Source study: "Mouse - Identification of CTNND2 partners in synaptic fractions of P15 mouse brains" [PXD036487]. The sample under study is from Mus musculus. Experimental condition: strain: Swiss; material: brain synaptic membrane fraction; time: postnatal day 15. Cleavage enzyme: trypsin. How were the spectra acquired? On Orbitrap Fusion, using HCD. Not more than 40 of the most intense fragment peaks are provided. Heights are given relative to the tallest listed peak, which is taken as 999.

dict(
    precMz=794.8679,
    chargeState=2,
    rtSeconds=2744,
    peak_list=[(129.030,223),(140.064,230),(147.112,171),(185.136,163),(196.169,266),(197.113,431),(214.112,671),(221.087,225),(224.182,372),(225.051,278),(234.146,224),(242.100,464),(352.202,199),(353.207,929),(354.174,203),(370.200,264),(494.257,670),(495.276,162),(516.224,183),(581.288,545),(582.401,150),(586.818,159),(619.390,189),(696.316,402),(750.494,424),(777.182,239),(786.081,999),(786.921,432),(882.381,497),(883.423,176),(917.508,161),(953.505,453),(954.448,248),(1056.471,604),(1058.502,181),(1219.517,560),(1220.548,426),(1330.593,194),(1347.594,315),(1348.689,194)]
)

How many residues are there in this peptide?
14 residues.

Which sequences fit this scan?
QLQYCASVDSPYSK - firm, 99%

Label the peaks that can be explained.
494.257 y(4), 1056.471 y(10), 1219.517 y(11), 581.288 y(5), 696.316 y(6), 1347.594 y(12), 370.200 b(3), 234.146 y(2), 352.202 b(3)-18, 1330.593 y(12)-17, 147.112 y(1)

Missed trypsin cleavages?
No missed sites.

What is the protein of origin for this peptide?
Catenin delta-2 (Ctnnd2, O35927), residues 502 to 515.